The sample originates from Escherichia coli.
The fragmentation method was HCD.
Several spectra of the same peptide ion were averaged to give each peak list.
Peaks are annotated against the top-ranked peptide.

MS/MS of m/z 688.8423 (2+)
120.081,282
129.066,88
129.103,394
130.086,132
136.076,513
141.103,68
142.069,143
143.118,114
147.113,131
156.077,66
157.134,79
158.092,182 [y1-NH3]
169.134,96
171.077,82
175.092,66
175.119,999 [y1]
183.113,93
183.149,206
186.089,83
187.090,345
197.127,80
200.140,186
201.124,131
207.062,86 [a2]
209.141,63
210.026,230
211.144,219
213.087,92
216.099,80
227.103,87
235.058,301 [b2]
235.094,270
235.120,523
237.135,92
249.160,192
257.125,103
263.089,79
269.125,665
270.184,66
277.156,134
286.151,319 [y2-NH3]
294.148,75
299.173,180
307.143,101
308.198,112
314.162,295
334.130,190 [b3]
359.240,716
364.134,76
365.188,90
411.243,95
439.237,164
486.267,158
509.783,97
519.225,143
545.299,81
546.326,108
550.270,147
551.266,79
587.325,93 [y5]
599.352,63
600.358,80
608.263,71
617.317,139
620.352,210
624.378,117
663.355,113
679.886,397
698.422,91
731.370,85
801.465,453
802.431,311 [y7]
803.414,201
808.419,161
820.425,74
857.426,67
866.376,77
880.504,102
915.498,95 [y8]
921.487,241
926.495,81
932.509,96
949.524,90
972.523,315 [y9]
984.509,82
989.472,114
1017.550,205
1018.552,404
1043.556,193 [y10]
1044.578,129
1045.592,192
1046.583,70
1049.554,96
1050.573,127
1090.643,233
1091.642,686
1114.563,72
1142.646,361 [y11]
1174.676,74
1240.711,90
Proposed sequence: MCVAGLNTANVQR (prob. 99%)
PTMs: none
Matched intensity: 19%
Backbone bonds with an ion: 7 of 12
Source protein: Aromatic-amino-acid aminotransferase (tyrB, P04693)
Location: 376-388
Species: Escherichia coli
Order taken from the database: M1-C2, N7-T8, A9-Q12